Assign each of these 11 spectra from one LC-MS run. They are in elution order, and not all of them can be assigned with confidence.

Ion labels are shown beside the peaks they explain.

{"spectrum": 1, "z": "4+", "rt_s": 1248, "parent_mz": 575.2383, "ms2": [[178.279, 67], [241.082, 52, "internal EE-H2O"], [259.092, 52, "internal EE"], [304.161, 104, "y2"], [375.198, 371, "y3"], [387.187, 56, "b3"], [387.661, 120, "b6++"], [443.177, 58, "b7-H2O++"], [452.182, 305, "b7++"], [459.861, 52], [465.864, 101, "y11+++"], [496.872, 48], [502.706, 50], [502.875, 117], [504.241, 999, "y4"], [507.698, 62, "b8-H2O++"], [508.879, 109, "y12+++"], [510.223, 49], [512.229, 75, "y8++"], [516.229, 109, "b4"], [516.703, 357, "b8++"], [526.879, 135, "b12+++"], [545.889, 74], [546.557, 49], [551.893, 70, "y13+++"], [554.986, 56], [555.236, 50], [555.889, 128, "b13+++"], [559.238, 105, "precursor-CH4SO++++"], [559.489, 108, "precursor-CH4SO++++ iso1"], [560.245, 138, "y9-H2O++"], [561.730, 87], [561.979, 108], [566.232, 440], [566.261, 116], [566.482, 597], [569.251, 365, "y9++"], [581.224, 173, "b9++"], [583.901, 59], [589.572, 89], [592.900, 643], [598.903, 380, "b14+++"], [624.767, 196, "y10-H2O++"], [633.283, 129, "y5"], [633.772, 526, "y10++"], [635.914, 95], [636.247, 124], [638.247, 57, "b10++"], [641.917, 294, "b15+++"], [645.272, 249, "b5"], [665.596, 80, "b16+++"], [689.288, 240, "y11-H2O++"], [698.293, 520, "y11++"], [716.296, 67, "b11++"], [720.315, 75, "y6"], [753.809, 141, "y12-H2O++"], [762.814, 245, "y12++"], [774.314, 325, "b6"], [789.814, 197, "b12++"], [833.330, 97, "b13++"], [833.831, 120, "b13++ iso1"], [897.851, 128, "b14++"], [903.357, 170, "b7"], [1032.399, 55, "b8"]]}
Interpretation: KEEEEEEEENRM[Oxidation]SEEAER (confidence 0.99)

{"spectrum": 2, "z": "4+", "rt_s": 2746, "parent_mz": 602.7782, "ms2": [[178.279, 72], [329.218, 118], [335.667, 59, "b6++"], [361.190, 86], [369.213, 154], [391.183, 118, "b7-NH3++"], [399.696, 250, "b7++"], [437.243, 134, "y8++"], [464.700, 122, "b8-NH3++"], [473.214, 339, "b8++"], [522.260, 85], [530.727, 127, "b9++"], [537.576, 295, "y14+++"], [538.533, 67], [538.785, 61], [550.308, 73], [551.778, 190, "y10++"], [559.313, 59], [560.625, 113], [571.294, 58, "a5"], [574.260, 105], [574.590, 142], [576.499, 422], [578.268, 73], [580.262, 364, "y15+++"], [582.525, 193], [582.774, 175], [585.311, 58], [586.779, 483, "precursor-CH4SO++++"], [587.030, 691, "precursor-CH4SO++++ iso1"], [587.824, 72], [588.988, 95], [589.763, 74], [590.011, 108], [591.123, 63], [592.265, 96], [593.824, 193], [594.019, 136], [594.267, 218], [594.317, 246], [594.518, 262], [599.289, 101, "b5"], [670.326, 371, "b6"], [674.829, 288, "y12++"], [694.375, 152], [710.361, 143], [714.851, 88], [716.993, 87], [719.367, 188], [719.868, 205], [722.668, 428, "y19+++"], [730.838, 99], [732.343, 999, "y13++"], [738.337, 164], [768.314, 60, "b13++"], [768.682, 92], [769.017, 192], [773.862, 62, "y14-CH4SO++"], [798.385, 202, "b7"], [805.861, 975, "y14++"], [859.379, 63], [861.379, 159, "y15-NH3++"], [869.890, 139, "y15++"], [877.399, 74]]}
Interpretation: NQREAAQM[Oxidation]DM[Oxidation]VNDGVEDLRGK (confidence 0.90)

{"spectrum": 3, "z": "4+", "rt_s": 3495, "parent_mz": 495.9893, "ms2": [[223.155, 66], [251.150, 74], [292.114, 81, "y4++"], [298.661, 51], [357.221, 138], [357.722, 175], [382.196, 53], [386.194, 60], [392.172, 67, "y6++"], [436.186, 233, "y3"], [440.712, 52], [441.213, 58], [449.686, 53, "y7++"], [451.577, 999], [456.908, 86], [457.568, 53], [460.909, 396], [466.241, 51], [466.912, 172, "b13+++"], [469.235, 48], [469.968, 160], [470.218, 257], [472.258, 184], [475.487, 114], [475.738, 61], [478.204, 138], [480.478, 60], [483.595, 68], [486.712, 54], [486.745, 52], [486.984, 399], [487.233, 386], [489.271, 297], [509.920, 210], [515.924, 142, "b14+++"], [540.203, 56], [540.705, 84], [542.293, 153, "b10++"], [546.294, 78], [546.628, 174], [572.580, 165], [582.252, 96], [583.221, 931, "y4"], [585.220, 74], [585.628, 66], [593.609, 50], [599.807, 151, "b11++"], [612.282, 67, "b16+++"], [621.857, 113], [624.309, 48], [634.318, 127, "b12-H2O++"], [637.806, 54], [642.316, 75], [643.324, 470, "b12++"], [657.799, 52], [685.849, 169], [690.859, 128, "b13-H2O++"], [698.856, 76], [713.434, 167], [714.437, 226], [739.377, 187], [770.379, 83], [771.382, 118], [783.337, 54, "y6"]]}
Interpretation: KGDIVARDEVDSLM[Oxidation]C[Carbamidomethyl]EK (confidence 0.90)

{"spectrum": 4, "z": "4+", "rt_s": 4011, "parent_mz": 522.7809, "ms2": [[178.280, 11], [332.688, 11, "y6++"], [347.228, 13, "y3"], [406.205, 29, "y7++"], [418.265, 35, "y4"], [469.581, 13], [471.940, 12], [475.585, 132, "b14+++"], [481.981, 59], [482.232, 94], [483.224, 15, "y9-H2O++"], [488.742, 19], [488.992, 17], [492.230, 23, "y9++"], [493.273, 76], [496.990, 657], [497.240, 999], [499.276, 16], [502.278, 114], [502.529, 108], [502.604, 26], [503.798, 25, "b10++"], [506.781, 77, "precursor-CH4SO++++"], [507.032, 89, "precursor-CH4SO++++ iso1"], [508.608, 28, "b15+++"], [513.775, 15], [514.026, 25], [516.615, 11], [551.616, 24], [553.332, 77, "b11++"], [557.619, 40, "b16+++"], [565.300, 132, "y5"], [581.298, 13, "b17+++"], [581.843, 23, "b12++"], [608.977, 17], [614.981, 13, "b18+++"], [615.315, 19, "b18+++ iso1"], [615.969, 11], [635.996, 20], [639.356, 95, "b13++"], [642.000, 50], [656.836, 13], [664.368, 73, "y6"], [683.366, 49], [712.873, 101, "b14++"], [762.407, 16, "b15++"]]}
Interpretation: GRLNRLPAAGVGDM[Oxidation]VM[Oxidation]ATVK (confidence 0.90)

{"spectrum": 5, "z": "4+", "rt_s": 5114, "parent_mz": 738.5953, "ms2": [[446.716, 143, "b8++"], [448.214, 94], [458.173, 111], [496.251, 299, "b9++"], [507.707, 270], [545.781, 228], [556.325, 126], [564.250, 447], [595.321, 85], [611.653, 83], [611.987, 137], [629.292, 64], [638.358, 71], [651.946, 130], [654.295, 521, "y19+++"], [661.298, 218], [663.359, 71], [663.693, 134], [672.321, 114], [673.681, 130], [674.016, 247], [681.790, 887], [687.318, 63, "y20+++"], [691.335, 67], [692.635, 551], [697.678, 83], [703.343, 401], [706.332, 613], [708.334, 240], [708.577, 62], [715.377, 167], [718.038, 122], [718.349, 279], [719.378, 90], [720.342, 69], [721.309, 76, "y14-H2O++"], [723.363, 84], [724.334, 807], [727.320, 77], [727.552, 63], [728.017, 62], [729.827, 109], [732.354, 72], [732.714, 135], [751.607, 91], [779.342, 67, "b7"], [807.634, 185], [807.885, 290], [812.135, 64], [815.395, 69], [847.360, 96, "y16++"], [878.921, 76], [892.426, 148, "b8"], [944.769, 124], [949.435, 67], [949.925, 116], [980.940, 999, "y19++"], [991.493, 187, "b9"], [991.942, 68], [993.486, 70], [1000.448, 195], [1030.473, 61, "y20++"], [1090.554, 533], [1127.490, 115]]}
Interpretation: HVNGQDQIVPGLYAC[Carbamidomethyl]GEAAC[Carbamidomethyl]ASVHGANR (confidence 0.25)

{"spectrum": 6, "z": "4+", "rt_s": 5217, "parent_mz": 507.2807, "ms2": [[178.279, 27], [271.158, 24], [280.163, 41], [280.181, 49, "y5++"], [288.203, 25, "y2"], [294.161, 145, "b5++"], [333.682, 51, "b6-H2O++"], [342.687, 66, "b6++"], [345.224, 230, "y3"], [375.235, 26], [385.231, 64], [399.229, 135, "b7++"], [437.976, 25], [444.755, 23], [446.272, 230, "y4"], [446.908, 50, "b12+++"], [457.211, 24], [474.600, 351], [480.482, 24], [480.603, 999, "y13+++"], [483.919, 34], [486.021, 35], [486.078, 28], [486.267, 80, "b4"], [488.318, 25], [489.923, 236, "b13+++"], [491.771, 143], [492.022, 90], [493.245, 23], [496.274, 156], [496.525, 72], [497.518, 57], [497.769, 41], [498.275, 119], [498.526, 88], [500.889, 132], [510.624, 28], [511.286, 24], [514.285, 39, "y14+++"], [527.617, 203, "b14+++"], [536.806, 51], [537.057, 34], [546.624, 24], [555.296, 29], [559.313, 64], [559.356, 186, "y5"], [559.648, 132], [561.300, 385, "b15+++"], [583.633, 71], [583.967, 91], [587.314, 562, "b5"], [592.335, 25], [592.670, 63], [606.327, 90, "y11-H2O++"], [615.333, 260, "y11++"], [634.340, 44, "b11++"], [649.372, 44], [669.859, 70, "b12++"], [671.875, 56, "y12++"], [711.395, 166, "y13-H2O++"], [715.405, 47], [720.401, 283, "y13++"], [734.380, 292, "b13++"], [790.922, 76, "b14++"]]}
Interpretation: DRTLTPLGREQAELTGLR (confidence 0.99)

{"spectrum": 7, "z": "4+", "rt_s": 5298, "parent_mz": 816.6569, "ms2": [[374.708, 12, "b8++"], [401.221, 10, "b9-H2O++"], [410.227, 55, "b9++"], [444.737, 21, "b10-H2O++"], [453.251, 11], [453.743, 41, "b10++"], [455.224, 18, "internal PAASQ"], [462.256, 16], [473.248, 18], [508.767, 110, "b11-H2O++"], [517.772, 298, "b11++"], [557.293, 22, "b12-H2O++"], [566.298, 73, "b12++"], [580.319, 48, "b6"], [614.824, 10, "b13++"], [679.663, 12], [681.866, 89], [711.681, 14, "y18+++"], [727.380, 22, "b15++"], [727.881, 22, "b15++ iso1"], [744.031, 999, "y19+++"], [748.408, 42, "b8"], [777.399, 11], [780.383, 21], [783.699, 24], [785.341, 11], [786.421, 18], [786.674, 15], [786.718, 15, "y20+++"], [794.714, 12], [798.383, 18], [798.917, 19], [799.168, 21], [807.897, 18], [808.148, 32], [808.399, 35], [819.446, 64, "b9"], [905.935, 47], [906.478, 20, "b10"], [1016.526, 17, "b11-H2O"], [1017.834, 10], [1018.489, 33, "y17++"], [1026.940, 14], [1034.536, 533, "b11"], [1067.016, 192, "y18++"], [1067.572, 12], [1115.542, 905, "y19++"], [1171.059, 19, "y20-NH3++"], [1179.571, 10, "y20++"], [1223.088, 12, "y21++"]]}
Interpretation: GRPAPTPAASQPPPQPEMPDLSHLTEEERK (confidence 0.90)

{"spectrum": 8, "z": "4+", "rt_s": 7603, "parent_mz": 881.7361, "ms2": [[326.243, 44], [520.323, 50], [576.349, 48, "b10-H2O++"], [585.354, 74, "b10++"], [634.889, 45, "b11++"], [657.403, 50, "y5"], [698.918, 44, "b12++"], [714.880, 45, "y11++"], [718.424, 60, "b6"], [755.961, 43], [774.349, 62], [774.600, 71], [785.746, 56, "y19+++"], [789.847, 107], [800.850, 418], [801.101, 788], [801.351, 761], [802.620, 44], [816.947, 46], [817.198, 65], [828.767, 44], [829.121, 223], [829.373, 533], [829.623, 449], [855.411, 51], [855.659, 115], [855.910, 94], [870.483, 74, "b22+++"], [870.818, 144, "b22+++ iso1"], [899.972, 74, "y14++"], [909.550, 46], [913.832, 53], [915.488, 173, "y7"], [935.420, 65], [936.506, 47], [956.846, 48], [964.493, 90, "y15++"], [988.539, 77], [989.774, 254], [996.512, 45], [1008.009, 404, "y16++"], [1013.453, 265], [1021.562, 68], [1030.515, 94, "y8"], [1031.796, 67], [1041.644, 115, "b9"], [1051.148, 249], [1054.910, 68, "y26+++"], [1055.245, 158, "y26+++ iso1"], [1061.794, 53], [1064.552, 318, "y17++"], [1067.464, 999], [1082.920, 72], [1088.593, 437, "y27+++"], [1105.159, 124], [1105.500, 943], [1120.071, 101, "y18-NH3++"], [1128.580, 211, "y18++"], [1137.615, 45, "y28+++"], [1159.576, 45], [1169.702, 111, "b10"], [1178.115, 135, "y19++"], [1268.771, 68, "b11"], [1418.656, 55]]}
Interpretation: LFTTVRPLIQVQLSEEQIRNKDEEIQQLR (confidence 0.99)

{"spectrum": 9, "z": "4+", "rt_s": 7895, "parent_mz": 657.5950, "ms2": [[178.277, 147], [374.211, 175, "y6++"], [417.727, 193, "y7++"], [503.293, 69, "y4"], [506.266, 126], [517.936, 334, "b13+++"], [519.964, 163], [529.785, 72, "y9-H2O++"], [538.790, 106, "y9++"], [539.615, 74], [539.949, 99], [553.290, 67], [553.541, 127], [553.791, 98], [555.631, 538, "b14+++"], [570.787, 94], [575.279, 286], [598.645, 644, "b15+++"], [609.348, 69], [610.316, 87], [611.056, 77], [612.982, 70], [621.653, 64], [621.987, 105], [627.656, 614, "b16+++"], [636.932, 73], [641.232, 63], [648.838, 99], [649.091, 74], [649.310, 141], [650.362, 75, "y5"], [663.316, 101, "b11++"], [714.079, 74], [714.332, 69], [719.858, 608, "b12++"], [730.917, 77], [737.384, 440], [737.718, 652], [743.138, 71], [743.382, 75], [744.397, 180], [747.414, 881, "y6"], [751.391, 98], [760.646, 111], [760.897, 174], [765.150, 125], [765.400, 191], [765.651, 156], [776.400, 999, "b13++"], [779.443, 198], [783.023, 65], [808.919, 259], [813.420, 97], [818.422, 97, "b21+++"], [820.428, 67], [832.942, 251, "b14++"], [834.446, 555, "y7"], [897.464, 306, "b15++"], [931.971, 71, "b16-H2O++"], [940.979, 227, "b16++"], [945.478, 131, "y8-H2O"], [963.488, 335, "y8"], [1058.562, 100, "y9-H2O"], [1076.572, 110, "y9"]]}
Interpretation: RLC[Carbamidomethyl]ERETPPDALILESPFTNIR (confidence 0.90)

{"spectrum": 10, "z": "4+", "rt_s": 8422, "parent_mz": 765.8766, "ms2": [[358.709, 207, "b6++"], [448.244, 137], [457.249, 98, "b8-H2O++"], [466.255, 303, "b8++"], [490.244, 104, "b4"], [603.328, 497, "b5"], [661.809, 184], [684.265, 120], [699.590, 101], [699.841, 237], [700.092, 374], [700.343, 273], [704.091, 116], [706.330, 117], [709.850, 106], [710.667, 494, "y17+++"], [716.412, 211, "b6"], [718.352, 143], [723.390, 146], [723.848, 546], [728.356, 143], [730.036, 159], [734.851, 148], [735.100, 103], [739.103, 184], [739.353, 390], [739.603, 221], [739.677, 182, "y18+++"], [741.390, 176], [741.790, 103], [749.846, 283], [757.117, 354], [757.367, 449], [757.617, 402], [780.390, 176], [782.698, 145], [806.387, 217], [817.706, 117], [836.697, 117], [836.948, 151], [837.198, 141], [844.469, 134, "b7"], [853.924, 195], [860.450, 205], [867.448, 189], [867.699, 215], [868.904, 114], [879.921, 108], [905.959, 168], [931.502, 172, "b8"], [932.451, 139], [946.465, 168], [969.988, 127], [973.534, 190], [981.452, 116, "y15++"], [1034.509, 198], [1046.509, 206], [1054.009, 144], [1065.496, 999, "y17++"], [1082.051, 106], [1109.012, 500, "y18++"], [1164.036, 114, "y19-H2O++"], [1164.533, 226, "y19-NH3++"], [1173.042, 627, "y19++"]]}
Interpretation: RVSM[Oxidation]ILQSPAFC[Carbamidomethyl]EELESM[Oxidation]IQEQFKK (confidence 0.90)

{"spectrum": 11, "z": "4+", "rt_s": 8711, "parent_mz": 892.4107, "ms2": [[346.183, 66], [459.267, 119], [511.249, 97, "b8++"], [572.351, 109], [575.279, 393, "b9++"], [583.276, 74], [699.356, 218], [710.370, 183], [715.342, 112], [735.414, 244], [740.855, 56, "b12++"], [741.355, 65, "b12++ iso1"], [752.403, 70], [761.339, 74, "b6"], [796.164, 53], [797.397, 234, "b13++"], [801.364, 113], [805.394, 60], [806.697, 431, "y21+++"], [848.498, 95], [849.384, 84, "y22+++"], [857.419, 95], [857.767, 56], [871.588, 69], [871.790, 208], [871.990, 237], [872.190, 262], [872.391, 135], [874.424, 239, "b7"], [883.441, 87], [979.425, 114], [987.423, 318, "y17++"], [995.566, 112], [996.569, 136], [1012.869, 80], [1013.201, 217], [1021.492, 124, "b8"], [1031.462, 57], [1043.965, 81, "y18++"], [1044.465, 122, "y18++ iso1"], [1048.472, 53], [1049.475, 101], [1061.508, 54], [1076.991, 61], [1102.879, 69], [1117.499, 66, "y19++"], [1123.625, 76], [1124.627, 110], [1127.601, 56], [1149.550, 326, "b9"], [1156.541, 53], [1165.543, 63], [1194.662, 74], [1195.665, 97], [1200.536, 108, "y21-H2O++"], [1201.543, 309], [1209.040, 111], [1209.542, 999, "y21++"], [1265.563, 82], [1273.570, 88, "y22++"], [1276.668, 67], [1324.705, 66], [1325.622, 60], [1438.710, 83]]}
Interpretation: FRC[Carbamidomethyl]PEALFQPSFLGM[Oxidation]ESC[Carbamidomethyl]GIHETTFNSIM[Oxidation]K (confidence 0.60)

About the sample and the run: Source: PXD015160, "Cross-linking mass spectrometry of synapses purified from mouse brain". The material is from Mus musculus. Synaptosomes cross-linked with 1 mM DSSO, urea denaturation, DTT/iodoacetamide, Lys-C and trypsin digestion, C18 desalting, SCX fractionation; C18 reversed-phase LC, Orbitrap Fusion CID-MS2-MS3-ETD-MS2. Experimental condition: material: hippocampal synaptosomes; treatment: DSSO cross-linking. The proteins had been digested by trypsin. Instrument: LTQ Orbitrap; fragmentation: CID.